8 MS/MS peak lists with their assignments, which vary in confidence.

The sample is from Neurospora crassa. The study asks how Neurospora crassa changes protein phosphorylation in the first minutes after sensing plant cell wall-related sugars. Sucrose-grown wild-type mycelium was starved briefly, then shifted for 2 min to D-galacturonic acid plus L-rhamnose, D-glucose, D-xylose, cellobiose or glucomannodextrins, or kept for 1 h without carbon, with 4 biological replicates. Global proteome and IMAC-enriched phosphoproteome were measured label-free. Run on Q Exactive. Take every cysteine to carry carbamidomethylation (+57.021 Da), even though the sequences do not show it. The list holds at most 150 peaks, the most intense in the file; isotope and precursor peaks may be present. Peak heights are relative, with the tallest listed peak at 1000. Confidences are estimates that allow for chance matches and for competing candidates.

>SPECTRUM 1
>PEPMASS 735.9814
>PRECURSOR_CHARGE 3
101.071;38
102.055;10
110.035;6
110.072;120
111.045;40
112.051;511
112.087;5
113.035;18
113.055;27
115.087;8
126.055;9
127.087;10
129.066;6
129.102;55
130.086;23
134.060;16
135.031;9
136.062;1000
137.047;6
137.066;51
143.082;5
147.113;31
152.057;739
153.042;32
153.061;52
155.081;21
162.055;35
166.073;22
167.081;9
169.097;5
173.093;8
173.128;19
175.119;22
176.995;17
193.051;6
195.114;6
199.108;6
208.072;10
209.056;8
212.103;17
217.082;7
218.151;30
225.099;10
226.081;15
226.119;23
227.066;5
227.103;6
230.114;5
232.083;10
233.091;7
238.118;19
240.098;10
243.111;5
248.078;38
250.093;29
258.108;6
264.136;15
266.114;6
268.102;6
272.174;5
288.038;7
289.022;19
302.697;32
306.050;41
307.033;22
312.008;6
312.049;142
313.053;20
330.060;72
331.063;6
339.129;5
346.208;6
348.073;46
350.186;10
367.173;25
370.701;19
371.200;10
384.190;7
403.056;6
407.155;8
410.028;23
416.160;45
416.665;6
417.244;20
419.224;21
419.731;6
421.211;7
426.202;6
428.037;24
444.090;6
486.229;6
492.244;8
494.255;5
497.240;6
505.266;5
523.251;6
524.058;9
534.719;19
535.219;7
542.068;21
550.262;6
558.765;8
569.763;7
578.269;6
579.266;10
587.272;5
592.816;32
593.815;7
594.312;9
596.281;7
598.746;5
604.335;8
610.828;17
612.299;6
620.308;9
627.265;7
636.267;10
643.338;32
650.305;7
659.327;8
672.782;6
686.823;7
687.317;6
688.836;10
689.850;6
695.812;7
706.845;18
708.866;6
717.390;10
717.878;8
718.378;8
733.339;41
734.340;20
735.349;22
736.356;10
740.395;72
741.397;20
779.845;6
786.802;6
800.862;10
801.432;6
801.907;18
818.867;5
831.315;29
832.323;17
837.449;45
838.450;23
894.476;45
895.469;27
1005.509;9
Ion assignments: none
Assignment: no peptide assigned

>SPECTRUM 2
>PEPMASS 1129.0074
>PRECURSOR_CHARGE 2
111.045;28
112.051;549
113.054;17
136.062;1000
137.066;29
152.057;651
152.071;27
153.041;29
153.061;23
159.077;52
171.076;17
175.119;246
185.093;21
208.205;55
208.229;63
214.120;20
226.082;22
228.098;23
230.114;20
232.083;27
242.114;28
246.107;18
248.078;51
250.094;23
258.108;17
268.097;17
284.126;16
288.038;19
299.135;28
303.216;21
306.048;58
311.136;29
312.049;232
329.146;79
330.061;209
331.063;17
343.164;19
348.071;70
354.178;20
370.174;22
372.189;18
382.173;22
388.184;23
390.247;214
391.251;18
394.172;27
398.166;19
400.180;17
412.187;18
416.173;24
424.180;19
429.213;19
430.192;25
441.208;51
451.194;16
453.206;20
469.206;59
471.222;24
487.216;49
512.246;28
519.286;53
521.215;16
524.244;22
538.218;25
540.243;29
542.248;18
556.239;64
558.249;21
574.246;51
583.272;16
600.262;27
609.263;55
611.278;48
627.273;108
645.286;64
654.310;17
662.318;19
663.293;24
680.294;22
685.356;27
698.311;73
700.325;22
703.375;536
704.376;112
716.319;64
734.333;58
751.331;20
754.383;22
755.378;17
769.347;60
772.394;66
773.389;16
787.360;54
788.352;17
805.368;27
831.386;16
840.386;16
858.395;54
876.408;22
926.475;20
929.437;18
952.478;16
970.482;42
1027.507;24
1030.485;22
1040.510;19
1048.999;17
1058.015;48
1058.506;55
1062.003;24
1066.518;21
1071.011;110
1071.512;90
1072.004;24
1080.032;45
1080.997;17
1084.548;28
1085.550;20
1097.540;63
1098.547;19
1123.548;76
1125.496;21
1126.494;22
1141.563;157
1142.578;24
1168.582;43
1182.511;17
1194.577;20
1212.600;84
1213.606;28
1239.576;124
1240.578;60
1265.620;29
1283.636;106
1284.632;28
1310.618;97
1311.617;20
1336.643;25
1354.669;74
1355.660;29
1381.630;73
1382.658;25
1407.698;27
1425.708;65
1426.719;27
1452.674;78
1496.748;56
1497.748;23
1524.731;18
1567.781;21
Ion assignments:
175.119 y1 +R
303.216 y2 +K
390.247 y3 +S
519.286 y4 +E
703.375 y6 +PS
1125.496 y10
1182.511 y11 +G
1381.630 y14 +AAG
1452.674 y15 +A
159.077 b2 +AS
246.107 b3 +S
663.293 b8
734.333 b9 +A
805.368 b10 +A
876.408 b11 +A
685.356 y6-H2O
772.394 y7-H3PO4
970.482 y9-H3PO4
1027.507 y10-H3PO4
1084.548 y11-H3PO4
1141.563 y12-H3PO4
611.278 y12-H2O^2+
1212.600 y13-H3PO4
1283.636 y14-H3PO4
1354.669 y15-H3PO4
1425.708 y16-H3PO4
1496.748 y17-H3PO4
1567.781 y18-H3PO4
228.098 b3-H2O
329.146 b4-H2O
430.192 b5-H2O
487.216 b6-H2O
574.246 b7-H2O
645.286 b8-H2O
716.319 b9-H2O
787.360 b10-H2O
858.395 b11-H2O
929.437 b12-H2O
1080.032 prec-H3PO4^2+
214.120 internal-AAA
230.114 internal-SAA
391.251 y3 M+1
704.376 y6 M+1
773.389 y7-H3PO4 M+1
788.352 b10-H2O M+1
1085.550 y11-H3PO4 M+1
1126.494 y10 M+1
1142.578 y12-H3PO4 M+1
1213.606 y13-H3PO4 M+1
1284.632 y14-H3PO4 M+1
1355.660 y15-H3PO4 M+1
1426.719 y16-H3PO4 M+1
1497.748 y17-H3PO4 M+1
Assignment: ASSTTGSAAAAAAGGGPTS(ph)PSESKR - 0.98

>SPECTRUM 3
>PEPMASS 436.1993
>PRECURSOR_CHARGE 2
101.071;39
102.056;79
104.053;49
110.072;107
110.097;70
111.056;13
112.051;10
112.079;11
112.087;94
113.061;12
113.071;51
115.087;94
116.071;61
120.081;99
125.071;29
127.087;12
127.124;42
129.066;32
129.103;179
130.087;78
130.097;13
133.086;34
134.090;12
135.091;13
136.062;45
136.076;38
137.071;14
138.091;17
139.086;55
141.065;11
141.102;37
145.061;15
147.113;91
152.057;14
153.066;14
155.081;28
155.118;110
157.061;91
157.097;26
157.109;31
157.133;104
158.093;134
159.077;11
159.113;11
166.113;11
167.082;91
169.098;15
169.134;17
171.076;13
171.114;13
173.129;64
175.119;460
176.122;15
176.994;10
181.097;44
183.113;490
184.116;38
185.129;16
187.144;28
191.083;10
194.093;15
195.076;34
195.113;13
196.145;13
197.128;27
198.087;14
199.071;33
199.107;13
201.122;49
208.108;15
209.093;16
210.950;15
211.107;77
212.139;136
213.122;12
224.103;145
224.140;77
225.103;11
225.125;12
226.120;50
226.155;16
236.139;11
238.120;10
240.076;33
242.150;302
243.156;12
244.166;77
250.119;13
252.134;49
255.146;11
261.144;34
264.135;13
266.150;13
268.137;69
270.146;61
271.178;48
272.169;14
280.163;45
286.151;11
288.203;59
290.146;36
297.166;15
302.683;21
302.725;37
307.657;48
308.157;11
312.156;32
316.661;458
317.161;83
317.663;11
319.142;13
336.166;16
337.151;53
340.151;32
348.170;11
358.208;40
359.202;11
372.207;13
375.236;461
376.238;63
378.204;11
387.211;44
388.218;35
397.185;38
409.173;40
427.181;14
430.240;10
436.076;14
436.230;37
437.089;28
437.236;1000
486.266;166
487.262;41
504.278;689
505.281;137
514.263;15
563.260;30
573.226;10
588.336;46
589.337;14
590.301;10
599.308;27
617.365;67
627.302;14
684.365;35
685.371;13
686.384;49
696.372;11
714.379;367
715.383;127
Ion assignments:
175.119 y1 +R
288.203 y2 +L
375.236 y3 +S
504.278 y4 +E
617.365 y5 +L
157.109 y1-H2O
158.093 y1-NH3
271.178 y2-NH3
358.208 y3-NH3
486.266 y4-H2O
686.384 y6-H3PO4
157.061 b2-H3PO4
270.146 b3-H3PO4
599.308 b6-H3PO4
387.211 prec-H3PO4^2+
102.056 imm. E
112.087 imm. R-NH3
176.122 y1 M+1
376.238 y3 M+1
487.262 y4-H2O M+1
505.281 y4 M+1
Assignment: SS(ph)LESLR - 0.75; else S(ph)SLESLR - 0.20

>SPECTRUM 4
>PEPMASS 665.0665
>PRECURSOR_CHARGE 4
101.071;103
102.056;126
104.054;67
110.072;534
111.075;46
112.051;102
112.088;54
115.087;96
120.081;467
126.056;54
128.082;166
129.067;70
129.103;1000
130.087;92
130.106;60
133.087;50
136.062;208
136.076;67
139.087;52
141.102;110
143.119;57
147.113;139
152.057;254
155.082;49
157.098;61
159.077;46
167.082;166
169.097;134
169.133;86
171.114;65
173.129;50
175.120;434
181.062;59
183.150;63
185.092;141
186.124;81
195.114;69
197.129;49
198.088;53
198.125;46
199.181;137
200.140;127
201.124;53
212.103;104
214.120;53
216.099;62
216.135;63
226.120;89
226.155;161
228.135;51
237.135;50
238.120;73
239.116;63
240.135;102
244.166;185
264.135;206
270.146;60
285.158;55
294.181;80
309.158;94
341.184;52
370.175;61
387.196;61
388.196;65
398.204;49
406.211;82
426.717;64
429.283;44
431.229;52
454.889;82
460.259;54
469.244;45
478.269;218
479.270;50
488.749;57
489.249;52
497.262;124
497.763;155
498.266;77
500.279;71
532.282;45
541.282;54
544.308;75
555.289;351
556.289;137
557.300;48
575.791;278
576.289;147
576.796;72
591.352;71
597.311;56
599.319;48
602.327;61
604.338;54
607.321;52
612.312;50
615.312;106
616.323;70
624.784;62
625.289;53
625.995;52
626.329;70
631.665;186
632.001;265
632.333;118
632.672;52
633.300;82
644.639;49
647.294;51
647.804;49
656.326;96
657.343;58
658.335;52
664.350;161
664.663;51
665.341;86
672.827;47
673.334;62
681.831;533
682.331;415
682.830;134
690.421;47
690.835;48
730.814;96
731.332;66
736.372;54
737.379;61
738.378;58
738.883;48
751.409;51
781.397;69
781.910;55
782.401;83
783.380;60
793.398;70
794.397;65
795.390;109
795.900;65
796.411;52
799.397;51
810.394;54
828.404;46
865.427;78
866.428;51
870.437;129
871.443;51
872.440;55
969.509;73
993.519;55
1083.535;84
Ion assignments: none
Assignment: unassigned

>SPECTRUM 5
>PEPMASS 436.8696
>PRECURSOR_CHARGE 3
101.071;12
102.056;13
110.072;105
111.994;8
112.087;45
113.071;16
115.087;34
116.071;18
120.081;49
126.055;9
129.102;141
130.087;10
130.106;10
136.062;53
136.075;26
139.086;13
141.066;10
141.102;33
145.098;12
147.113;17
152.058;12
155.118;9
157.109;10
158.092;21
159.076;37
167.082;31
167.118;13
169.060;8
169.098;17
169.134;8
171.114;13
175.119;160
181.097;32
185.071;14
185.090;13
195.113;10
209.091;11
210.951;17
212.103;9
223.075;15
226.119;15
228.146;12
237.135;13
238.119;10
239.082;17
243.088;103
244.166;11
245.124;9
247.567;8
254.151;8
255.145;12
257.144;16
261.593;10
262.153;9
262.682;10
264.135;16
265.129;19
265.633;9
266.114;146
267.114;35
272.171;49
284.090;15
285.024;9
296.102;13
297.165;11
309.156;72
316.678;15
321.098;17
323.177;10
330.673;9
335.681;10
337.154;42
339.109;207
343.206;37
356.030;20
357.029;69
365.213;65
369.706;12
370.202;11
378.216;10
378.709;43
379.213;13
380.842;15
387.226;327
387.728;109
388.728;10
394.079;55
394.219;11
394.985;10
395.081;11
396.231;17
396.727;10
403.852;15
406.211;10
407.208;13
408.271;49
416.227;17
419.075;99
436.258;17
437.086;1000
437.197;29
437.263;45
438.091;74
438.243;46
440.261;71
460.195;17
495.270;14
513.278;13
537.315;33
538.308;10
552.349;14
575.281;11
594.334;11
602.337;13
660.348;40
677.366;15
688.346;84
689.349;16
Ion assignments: none
Assignment: unknown

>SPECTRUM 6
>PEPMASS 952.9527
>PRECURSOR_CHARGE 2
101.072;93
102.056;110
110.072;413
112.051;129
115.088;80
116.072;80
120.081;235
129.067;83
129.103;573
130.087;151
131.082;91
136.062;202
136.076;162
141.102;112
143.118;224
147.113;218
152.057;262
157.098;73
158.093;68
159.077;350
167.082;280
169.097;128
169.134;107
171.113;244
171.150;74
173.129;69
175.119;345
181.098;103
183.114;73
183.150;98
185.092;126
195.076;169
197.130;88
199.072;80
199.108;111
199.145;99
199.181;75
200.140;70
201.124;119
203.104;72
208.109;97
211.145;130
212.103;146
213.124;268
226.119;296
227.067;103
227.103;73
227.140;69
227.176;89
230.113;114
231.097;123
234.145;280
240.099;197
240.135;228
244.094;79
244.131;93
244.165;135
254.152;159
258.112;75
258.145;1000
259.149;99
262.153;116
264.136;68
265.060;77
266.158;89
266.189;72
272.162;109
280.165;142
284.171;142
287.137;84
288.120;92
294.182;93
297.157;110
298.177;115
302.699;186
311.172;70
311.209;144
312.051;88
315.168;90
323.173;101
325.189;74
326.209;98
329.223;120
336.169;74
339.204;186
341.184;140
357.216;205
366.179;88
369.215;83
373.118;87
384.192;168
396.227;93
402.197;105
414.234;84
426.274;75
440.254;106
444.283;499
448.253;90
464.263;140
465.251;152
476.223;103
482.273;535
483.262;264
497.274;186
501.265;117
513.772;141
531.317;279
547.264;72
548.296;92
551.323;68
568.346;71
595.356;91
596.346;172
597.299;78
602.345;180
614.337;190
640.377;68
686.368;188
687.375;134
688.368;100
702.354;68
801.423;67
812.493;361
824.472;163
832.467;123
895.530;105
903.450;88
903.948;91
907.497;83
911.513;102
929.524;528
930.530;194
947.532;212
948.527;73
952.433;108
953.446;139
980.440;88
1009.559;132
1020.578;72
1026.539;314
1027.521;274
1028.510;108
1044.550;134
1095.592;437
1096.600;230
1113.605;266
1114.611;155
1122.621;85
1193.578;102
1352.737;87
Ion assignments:
147.113 y1 +K
284.171 y2 +H
482.273 y4 +PT
595.356 y5 +L
1027.521 y9
159.077 b2 +SA
258.145 b3 +V
357.216 b4 +V
414.234 b5 +G
501.265 b6 +S
129.103 y1-H2O
130.087 y1-NH3
266.158 y2-H2O
464.263 y4-H2O
465.251 y4-NH3
832.467 y8-H3PO4
929.524 y9-H3PO4
1193.578 y11-H3PO4
597.299 y11-H3PO4^2+
240.135 b3-H2O
339.204 b4-H2O
396.227 b5-H2O
483.262 b6-H2O
596.346 b7-H2O
131.082 a2
329.223 a4
226.119 internal-VGS-H2O
244.131 internal-VGS
280.165 internal-SLP-H2O
298.177 internal-SLP
336.169 internal-PTH
110.072 imm. H
259.149 b3 M+1
930.530 y9-H3PO4 M+1
1028.510 y9 M+1
Assignment: SAVVGSLPS(ph)PPAS(ph)LPTHK - 0.95

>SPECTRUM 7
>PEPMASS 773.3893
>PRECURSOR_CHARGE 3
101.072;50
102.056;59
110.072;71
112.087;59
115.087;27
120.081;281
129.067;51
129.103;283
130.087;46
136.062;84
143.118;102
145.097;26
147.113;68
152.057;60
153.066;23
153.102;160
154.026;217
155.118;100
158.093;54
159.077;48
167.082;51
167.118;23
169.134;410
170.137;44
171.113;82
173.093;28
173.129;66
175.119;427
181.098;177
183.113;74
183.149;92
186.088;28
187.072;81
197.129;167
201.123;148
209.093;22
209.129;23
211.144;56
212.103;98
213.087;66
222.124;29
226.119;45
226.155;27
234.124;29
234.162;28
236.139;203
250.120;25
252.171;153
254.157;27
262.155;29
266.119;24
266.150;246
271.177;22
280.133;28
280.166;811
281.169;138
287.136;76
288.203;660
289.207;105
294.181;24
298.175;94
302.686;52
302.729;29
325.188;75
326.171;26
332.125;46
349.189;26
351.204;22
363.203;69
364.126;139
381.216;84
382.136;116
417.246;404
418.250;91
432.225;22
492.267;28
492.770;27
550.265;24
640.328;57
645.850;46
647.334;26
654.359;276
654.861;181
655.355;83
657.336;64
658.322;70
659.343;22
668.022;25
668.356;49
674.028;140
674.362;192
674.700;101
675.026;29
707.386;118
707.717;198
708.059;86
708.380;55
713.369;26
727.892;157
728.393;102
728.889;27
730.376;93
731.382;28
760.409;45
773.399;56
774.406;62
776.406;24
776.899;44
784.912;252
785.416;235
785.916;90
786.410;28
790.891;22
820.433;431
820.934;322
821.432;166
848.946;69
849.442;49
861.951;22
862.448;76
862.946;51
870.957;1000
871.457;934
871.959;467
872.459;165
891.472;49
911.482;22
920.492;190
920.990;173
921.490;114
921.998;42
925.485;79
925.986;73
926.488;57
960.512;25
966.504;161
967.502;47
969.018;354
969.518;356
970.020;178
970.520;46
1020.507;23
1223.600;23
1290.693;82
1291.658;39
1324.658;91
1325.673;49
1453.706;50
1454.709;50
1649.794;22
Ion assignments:
175.119 y1 +R
288.203 y2 +L
417.246 y3 +E
209.129 y3^2+
730.376 y6 +PTD
492.267 y8^2+ +PR
654.359 y11^2+ +PNI
727.892 y12^2+ +F
784.912 y13^2+ +N
820.433 y14^2+ +A
870.957 y15^2+ +T
920.492 y16^2+ +V
969.018 y17^2+ +P
201.123 b2 +LS
382.136 b3 +T(ph)
158.093 y1-NH3
271.177 y2-NH3
966.504 y8-NH3
1290.693 y11-NH3
645.850 y11-NH3^2+
776.406 y13-NH3^2+
861.951 y15-H2O^2+
862.448 y15-NH3^2+
911.482 y16-H2O^2+
960.512 y17-NH3^2+
183.113 b2-H2O
364.126 b3-H2O
381.216 b4-H3PO4
173.129 a2
773.399 prec^3+
145.097 internal-TA-CO
169.134 internal-PV-CO
173.093 internal-TA
183.149 internal-IP-CO
186.088 internal-AN
197.129 internal-PV
211.144 internal-IP
212.103 internal-PN
254.157 internal-PR
280.166 internal-PVT-H2O
287.136 internal-TAN
298.175 internal-PVT
325.188 internal-PNI
102.056 imm. E
112.087 imm. R-NH3
120.081 imm. F
170.137 internal-PV-CO M+1
281.169 internal-PVT-H2O M+1
289.207 y2 M+1
418.250 y3 M+1
492.770 y8^2+ M+1
654.861 y11^2+ M+1
655.355 y11^2+ M+2
728.393 y12^2+ M+1
728.889 y12^2+ M+2
731.382 y6 M+1
776.899 y13-NH3^2+ M+1
785.416 y13^2+ M+1
785.916 y13^2+ M+2
786.410 y13^2+ M+3
820.934 y14^2+ M+1
821.432 y14^2+ M+2
862.946 y15-NH3^2+ M+1
871.457 y15^2+ M+1
871.959 y15^2+ M+2
872.459 y15^2+ M+3
920.990 y16^2+ M+1
921.490 y16^2+ M+2
921.998 y16^2+ M+3
967.502 y8-NH3 M+1
969.518 y17^2+ M+1
970.020 y17^2+ M+2
970.520 y17^2+ M+3
Assignment: LST(ph)PVTANFPNIPRPTDELR - 0.90; else LS(ph)TPVTANFPNIPRPTDELR - 0.05

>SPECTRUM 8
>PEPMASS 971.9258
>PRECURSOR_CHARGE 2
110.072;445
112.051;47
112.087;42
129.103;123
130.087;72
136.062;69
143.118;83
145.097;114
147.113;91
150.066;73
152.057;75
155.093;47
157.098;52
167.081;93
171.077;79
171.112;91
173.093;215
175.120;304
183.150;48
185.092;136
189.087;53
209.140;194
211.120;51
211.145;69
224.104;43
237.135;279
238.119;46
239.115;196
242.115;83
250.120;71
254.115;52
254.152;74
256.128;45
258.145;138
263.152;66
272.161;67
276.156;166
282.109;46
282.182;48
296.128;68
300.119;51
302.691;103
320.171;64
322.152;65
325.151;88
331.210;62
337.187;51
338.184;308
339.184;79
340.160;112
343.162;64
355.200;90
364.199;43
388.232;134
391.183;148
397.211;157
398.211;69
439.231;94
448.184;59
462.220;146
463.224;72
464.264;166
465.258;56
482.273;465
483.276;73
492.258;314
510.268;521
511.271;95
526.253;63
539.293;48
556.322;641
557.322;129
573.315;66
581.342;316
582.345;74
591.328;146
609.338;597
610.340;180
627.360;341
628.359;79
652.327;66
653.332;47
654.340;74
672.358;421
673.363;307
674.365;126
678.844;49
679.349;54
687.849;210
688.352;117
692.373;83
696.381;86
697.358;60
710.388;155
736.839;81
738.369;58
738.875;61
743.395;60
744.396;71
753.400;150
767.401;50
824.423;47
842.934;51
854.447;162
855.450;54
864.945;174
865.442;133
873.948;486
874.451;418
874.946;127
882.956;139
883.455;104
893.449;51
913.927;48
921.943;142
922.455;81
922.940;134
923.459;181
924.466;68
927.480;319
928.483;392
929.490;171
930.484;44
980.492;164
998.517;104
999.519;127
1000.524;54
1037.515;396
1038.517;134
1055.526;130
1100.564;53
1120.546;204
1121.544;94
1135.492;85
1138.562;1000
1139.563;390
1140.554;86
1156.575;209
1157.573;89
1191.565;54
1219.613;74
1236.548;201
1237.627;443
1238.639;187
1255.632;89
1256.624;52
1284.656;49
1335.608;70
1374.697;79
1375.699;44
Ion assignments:
175.120 y1 +R
331.210 y3 +GV
388.232 y4 +G
556.322 y6 +PA
627.360 y7 +A
171.112 b2 +GL
272.161 b3 +T
510.268 b5 +TH
609.338 b6 +V
539.293 y6-NH3
696.381 y8-H3PO4
753.400 y9-H3PO4
854.447 y10-H3PO4
1055.526 y13-H3PO4
1135.492 y13-H2O
1236.548 y14-H3PO4
1335.608 y15-H3PO4
736.839 y16-H3PO4^2+
254.152 b3-H2O
355.200 b4-H2O
492.258 b5-H2O
591.328 b6-H2O
692.373 b7-H3PO4
893.449 b10-H3PO4
143.118 a2
482.273 a5
581.342 a6
320.171 internal-THV-H2O
322.152 internal-TTH-H2O
338.184 internal-THV
340.160 internal-TTH
439.231 internal-TTHV
110.072 imm. H
112.087 imm. R-NH3
339.184 internal-THV M+1
483.276 a5 M+1
511.271 b5 M+1
557.322 y6 M+1
582.345 a6 M+1
610.340 b6 M+1
628.359 y7 M+1
855.450 y10-H3PO4 M+1
Assignment: GLTTHVT(ph)GGSTGS(ph)APAGGVR - 0.85; else GLTTHVTGGS(ph)TGS(ph)APAGGVR - 0.10